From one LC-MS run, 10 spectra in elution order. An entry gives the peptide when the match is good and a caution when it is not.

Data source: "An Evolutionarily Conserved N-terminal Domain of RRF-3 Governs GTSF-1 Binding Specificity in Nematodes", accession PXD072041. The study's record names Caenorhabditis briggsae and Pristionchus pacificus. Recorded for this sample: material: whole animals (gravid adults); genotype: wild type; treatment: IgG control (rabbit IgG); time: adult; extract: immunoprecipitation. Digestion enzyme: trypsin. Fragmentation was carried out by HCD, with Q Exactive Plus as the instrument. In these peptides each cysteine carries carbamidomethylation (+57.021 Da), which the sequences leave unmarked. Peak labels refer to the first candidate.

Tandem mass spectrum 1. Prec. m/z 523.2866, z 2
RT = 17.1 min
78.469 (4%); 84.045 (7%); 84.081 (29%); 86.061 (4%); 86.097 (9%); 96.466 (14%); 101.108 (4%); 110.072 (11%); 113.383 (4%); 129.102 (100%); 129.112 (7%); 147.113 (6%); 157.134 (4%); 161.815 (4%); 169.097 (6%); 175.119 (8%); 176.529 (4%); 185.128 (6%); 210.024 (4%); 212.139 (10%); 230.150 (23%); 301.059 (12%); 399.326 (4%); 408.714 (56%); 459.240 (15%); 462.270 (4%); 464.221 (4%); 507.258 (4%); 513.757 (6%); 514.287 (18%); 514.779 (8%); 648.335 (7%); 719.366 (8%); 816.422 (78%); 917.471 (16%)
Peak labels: 175.119 y1, 462.270 y4, 648.335 y6, 719.366 y7, 816.422 y8, 408.714 y8²⁺, 917.471 y9, 459.240 y9²⁺, 230.150 b2, 212.139 b2-H2O, 101.108 a1, 514.287 p-H2O²⁺, 514.779 p-NH3²⁺, 169.097 internal PA, 84.045 imm. E-H2O, 84.081 imm. K-NH3, 86.097 imm. L/I
Proposed peptide: KTPAGESSLR (prob. 0.95)

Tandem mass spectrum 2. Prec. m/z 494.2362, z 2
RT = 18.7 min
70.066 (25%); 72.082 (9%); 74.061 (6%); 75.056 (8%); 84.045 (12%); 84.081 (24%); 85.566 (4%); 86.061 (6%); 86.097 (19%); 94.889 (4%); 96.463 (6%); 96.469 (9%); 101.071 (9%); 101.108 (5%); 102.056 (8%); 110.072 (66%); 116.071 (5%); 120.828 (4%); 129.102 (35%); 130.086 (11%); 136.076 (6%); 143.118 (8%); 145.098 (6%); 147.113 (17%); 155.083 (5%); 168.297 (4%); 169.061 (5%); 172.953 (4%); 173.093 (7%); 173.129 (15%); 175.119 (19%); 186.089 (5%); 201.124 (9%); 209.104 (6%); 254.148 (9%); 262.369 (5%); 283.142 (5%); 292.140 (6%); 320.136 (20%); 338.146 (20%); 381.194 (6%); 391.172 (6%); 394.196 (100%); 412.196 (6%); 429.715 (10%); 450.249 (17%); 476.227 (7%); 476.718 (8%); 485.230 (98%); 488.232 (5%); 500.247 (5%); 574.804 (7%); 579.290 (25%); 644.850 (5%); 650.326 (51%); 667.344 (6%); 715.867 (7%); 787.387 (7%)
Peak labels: 175.119 y1, 450.249 y3, 579.290 y4, 650.326 y5, 787.387 y6, 394.196 y6²⁺, 429.715 y7²⁺, 338.146 b3, 320.136 b3-H2O, 391.172 b4-H2O, 102.056 a1, 173.093 a2, 485.230 p-H2O²⁺, 209.104 internal AH, 84.045 imm. E-H2O, 101.071 imm. Q, 110.072 imm. H
Proposed peptide: EAHAEFQR (prob. 0.95)

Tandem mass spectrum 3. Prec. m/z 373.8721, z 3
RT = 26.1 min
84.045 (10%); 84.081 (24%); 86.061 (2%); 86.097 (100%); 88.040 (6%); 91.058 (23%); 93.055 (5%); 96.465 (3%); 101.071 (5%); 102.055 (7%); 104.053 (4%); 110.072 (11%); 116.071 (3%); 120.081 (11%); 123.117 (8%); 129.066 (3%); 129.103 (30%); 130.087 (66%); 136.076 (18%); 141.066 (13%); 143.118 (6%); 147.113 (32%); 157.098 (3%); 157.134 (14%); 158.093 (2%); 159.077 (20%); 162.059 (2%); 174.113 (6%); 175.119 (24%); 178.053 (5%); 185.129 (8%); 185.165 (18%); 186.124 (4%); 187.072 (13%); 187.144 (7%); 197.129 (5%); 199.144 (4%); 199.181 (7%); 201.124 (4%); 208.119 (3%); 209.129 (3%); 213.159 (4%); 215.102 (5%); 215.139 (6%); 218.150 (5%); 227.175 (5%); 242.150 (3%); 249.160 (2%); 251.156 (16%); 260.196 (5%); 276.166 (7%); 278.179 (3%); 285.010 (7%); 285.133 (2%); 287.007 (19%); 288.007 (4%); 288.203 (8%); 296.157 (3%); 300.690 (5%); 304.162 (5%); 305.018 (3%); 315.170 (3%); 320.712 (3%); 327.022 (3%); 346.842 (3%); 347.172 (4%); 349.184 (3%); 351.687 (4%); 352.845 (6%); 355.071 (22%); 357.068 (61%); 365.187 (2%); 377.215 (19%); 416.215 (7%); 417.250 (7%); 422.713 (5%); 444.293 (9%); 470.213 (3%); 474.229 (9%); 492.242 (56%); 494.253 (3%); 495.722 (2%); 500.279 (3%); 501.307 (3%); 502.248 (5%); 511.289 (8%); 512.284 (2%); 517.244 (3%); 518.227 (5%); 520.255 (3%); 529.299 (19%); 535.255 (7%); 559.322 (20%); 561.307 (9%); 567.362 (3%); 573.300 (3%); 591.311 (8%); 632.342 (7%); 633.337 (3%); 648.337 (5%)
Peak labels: 175.119 y1, 276.166 y2, 377.215 y3, 492.242 y4, 591.311 y5, 296.157 y5²⁺, 186.124 b2, 315.170 b3, 416.215 b4, 529.299 b5, 158.093 y1-NH3, 474.229 y4-H2O, 573.300 y5-H2O, 511.289 b5-H2O, 501.307 a5, 84.045 imm. E-H2O, 84.081 imm. K-NH3, 86.097 imm. L/I, 88.040 imm. D, 102.055 imm. E
Proposed peptide: GKETLVDTTR (prob. 0.98)

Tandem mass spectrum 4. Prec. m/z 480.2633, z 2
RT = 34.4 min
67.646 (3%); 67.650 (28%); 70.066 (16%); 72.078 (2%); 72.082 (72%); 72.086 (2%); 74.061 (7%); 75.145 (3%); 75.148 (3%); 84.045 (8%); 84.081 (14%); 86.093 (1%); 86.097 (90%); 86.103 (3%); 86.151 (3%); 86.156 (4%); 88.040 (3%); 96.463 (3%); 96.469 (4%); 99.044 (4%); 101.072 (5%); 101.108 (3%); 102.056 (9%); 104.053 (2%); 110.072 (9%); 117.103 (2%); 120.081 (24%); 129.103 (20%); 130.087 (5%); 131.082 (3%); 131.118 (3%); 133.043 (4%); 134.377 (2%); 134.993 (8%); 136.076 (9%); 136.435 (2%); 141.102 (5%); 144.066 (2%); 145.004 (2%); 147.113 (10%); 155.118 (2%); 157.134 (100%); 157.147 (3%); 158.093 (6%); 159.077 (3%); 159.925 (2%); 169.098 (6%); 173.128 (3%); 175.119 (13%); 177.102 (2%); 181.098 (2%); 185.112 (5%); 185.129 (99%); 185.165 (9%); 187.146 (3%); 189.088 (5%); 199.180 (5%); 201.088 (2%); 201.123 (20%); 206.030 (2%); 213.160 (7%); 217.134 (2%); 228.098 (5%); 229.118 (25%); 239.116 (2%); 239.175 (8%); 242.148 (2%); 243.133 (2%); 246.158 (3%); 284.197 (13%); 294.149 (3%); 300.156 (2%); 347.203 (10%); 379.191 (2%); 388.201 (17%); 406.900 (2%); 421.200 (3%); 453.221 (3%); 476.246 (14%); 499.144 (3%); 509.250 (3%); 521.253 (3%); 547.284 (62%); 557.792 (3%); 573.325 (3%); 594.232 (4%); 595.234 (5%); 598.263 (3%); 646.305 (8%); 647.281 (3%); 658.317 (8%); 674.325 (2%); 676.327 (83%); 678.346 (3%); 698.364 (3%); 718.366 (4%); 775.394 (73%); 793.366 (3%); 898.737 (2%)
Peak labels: 175.119 y1, 246.158 y2, 347.203 y3, 476.246 y4, 547.284 y5, 676.327 y6, 775.394 y7, 388.201 y7²⁺, 185.129 b2, 284.197 b3, 158.093 y1-NH3, 658.317 y6-H2O, 157.134 a2, 185.165 internal LV-CO, 201.088 internal EA, 201.123 internal VE-CO, 213.160 internal LV, 229.118 internal VE, 300.156 internal VEA, 72.082 imm. V, 74.061 imm. T, 84.045 imm. E-H2O, 86.097 imm. L/I, 102.056 imm. E
Proposed peptide: ALVEAETAR (prob. 0.95)

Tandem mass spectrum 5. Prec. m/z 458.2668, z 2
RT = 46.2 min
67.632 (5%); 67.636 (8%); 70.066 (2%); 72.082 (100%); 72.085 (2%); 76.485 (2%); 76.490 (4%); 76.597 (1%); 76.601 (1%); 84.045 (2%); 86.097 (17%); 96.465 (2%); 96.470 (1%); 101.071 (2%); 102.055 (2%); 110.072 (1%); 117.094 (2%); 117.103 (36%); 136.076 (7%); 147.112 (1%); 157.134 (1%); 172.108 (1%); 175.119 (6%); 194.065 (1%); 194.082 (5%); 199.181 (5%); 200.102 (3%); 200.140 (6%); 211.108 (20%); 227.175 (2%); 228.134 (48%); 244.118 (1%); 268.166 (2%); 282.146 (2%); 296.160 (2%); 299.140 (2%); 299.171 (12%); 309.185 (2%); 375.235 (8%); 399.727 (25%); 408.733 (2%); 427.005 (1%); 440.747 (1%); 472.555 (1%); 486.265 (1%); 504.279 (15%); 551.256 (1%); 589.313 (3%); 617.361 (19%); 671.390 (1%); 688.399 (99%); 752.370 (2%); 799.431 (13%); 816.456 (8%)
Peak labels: 175.119 y1, 375.235 y3, 504.279 y4, 617.361 y5, 309.185 y5²⁺, 688.399 y6, 816.456 y7, 408.733 y7²⁺, 228.134 b2, 299.171 b3, 486.265 y4-H2O, 799.431 y7-NH3, 399.727 y7-H2O²⁺, 211.108 b2-NH3, 282.146 b3-NH3, 200.140 a2, 172.108 internal QA-CO, 200.102 internal QA, 72.082 imm. V, 84.045 imm. E-H2O, 86.097 imm. L/I, 101.071 imm. Q, 102.055 imm. E
Proposed peptide: VQAIESLR (prob. 0.90)

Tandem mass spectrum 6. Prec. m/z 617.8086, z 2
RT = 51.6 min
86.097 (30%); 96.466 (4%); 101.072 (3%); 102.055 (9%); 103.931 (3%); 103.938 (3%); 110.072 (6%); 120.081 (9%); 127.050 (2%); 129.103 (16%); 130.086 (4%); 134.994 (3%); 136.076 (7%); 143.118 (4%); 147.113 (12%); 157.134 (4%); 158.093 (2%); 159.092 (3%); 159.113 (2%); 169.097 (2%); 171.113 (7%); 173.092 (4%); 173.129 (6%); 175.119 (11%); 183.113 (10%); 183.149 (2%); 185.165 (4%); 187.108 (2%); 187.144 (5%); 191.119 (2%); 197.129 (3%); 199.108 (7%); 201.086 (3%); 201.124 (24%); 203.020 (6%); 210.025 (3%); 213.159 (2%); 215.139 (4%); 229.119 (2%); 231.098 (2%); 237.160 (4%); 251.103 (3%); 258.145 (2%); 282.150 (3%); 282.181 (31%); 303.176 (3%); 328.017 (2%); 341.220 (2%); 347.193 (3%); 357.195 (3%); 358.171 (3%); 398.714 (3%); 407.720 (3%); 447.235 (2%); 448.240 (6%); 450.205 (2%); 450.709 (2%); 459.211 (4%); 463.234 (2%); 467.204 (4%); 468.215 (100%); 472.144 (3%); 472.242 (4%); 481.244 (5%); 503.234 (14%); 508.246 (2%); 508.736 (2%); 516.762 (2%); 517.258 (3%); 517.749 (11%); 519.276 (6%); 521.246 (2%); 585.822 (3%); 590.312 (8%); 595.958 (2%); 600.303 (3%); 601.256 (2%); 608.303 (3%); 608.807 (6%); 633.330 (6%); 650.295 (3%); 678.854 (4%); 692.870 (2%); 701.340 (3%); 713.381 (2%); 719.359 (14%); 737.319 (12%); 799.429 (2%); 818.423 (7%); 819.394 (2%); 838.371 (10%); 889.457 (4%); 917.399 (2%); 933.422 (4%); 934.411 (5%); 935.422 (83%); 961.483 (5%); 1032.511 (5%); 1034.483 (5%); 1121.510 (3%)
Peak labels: -
Proposed peptide: unassigned

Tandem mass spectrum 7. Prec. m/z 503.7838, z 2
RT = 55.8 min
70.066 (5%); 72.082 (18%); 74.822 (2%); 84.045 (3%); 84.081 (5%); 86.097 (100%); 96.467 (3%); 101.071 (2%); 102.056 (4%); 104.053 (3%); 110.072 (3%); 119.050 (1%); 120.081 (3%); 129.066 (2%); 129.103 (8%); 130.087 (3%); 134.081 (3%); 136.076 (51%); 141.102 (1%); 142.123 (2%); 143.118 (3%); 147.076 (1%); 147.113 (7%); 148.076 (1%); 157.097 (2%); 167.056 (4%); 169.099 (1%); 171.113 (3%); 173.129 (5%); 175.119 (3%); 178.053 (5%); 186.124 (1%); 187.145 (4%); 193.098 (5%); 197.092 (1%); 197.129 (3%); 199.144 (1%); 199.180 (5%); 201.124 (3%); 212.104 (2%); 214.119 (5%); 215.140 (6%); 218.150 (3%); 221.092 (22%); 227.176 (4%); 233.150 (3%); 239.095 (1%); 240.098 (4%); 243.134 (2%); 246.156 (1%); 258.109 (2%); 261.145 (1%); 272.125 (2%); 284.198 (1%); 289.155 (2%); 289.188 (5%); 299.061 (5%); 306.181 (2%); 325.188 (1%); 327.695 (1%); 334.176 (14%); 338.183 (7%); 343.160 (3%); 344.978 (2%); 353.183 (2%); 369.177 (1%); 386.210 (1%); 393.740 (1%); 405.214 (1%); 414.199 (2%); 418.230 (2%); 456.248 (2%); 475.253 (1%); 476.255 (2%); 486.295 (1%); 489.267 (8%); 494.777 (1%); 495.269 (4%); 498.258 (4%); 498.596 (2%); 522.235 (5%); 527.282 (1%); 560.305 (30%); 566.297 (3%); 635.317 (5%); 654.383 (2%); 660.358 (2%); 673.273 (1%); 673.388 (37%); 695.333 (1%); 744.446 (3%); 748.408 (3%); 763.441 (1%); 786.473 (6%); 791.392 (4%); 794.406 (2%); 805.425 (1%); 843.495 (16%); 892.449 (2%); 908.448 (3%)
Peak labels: 147.113 y1, 218.150 y2, 289.188 y3, 418.230 y4, 489.267 y5, 560.305 y6, 673.388 y7, 786.473 y8, 393.740 y8²⁺, 843.495 y9, 221.092 b2, 334.176 b3, 129.103 y1-H2O, 130.087 y1-NH3, 201.124 y2-NH3, 193.098 a2, 306.181 a3, 494.777 p-H2O²⁺, 495.269 p-NH3²⁺, 143.118 internal GI-CO, 171.113 internal GI, 199.180 internal IL-CO, 227.176 internal IL, 272.125 internal AAE, 284.198 internal GIL, 343.160 internal AAEA, 84.045 imm. E-H2O, 84.081 imm. K-NH3, 86.097 imm. L/I, 102.056 imm. E, 136.076 imm. Y
Proposed peptide: YGILAAEAAK (prob. 0.99)

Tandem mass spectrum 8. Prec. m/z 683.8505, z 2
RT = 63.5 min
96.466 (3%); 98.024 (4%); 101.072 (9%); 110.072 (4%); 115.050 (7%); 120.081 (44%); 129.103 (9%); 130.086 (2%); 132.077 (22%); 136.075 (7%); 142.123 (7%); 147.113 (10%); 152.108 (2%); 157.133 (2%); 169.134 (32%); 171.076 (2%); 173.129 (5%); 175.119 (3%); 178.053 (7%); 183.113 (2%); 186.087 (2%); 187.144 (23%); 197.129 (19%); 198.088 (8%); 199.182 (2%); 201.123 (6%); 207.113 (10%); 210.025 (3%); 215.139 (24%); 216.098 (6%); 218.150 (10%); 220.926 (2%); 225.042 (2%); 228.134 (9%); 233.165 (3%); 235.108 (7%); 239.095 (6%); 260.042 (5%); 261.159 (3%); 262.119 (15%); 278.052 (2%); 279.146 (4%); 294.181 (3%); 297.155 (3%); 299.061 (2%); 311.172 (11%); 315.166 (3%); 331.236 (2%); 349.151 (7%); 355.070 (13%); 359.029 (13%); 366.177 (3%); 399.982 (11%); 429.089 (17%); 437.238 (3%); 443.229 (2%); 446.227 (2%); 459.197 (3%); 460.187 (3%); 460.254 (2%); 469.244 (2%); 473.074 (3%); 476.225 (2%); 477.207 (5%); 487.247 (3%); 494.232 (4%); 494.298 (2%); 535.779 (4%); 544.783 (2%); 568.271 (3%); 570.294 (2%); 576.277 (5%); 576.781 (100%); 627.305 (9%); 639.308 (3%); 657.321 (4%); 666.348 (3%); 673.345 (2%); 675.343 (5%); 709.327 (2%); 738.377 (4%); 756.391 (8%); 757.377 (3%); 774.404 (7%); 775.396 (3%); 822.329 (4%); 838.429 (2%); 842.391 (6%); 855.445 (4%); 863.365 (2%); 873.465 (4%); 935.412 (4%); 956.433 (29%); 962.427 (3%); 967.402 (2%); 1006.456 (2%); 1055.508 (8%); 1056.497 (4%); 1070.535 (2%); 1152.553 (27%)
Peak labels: 147.113 y1, 218.150 y2, 331.236 y3, 494.298 y4, 842.391 y7, 956.433 y8, 1055.508 y9, 1152.553 y10, 576.781 y10²⁺, 627.305 y11²⁺, 215.139 b2, 129.103 y1-H2O, 130.086 y1-NH3, 201.123 y2-NH3, 568.271 y10-NH3²⁺, 197.129 b2-H2O, 294.181 b3-H2O, 187.144 a2, 311.172 internal PVN, 136.075 imm. Y
Proposed peptide: ITPVNCGMYIAK (prob. 0.98)

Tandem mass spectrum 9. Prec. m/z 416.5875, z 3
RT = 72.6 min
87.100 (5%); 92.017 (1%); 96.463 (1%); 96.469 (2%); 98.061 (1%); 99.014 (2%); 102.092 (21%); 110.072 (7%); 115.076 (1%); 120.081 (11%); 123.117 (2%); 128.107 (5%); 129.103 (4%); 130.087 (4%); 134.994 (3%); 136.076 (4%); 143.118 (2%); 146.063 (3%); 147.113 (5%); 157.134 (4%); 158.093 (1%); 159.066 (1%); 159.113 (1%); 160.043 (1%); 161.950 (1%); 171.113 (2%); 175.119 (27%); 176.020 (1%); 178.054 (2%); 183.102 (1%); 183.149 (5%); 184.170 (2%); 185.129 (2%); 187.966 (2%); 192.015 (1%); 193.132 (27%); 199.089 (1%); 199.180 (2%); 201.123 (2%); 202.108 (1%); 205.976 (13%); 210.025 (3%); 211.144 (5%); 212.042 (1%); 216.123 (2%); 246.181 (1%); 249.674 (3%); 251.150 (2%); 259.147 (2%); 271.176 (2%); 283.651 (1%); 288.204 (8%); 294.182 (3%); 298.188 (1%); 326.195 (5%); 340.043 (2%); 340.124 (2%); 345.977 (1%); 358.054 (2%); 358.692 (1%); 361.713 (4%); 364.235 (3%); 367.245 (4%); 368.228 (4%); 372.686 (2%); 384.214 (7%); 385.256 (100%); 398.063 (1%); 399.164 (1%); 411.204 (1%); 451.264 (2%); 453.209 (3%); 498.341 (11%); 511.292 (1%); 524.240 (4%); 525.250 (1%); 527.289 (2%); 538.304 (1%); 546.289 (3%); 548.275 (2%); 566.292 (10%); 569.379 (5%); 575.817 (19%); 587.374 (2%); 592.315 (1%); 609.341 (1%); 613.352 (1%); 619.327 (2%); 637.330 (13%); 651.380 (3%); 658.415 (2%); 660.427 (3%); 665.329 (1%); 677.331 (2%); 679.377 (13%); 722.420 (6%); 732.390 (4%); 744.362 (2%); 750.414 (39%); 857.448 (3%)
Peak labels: 175.119 y1, 288.204 y2, 385.256 y3, 193.132 y3²⁺, 498.341 y4, 249.674 y4²⁺, 637.330 b7, 750.414 b8, 158.093 y1-NH3, 271.176 y2-NH3, 367.245 y3-H2O, 368.228 y3-NH3, 609.341 a7, 722.420 a8, 183.149 internal PL-CO, 211.144 internal PL
Proposed peptide: VPGSQAPLIPLR (prob. 0.65)

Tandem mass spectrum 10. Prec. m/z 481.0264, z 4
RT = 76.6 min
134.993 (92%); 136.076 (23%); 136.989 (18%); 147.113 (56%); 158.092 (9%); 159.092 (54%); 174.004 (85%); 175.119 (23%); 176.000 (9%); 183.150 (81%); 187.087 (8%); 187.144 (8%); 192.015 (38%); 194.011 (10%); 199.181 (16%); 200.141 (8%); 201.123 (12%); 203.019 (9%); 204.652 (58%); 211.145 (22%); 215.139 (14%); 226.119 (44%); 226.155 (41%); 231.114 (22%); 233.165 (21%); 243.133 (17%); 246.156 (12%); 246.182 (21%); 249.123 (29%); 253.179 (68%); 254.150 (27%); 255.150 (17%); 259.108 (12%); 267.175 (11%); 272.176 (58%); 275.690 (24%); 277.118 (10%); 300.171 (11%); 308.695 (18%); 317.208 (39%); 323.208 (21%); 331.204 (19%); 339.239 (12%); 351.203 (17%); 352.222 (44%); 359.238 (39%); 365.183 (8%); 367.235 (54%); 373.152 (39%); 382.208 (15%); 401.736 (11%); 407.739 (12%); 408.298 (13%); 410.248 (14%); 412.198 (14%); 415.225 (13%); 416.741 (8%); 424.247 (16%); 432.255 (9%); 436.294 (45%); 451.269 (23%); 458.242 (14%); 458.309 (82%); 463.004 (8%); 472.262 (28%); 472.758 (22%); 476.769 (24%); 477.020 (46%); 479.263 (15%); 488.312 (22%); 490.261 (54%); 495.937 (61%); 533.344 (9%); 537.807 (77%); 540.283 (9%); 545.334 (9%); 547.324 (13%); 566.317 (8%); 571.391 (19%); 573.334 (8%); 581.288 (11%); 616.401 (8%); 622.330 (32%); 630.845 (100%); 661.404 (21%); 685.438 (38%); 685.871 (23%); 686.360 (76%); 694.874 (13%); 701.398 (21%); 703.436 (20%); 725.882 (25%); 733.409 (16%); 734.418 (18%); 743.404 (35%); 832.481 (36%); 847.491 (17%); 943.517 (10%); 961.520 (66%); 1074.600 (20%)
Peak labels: -
Proposed peptide: unassigned